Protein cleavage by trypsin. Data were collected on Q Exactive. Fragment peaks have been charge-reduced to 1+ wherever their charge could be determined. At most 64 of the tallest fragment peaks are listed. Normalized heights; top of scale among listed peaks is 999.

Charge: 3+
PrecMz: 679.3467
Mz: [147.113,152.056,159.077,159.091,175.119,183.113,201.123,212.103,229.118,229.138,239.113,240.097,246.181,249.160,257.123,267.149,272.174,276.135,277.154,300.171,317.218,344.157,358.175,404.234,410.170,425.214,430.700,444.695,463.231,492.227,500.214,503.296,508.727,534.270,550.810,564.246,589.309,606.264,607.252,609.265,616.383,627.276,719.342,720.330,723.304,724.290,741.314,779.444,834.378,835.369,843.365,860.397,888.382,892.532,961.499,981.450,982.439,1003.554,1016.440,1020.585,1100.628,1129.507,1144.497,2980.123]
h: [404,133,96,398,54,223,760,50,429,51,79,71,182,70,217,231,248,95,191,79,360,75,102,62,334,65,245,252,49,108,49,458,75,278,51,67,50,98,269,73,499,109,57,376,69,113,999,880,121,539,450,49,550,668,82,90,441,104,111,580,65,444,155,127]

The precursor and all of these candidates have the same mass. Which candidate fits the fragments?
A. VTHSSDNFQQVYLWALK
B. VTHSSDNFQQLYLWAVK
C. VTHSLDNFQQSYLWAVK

It's B: VTHSSDNFQQLYLWAVK.

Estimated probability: 99%
Fragment matches: 741.31 [b7], 779.44 [y6], 201.12 [b2], 892.53 [y7], 1020.59 [y8], 888.38 [b8], 616.38 [y5], 503.30 [y4], 147.11 [y1], 159.09 [Imm-W], 317.22 [y3], 534.27 [YLWA internal], 444.70 [b8^2+], 272.17 [LW-CO internal], 183.11 [b2-H2O], 257.12 [QQ internal], 277.15 [LY internal], 246.18 [y2], 1144.50 [b10], 724.29 [b7-NH3], 1016.44 [b9], 627.28 [b6], 1003.55 [y8-NH3], 276.14 [FQ internal], 300.17 [LW internal], 239.11 [TH internal], 508.73 [b9^2+], 609.27 [b6-H2O], 249.16 [LY-CO internal], 723.30 [b7-H2O], 564.25 [b10-NH3^2+], 425.21 [b4], 500.21 [b9-NH3^2+], 463.23 [YLW internal]